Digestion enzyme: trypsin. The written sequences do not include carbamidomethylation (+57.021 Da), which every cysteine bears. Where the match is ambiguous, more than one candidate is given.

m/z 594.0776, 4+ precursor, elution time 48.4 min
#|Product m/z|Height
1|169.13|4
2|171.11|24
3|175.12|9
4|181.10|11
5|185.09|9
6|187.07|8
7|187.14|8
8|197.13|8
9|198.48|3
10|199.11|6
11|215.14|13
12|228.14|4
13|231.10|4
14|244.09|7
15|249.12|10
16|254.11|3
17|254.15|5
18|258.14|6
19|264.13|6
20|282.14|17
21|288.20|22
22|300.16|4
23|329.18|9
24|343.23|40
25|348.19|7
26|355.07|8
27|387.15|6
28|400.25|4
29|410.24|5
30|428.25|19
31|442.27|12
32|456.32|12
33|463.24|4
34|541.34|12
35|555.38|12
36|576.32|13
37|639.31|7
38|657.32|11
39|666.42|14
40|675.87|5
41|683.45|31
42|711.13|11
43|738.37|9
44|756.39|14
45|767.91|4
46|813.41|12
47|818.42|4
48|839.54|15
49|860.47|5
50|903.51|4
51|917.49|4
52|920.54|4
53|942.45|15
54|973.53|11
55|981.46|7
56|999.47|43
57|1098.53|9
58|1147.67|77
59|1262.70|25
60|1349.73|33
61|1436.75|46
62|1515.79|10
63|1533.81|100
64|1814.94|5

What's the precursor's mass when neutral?
The value is 2372.281 Da, the product of (m/z − 1.00728) and 4.

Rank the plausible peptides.
1) VAITGVPTTPSSN[+0.9840]GAVPLRHELR (98%)

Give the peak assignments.
y14	1533.81
y10	1147.67
y13	1436.75
y12	1349.73
y11	1262.70
b2	171.11
y2	288.20
internal PTT-H2O	282.14
internal IT	215.14
b5	442.27
b6	541.34
internal PT-H2O	181.10
y14-H2O	1515.79
y1	175.12
internal PS	185.09
internal IT-CO	187.14
internal VP	197.13
internal N[+0.9840]GA	244.09
internal PT	199.11
internal TGV	258.14
internal PSSN[+0.9840]	387.15
y17-H2O	1814.94
internal GVP	254.15
internal GAV	228.14
internal PTT	300.16
y7	920.54
y7-NH3	903.51

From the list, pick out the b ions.
b2, b5 and b6.

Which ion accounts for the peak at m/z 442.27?
The signal at m/z 442.27 corresponds to b5, namely the first 5 residues (VAITG), charge 1+.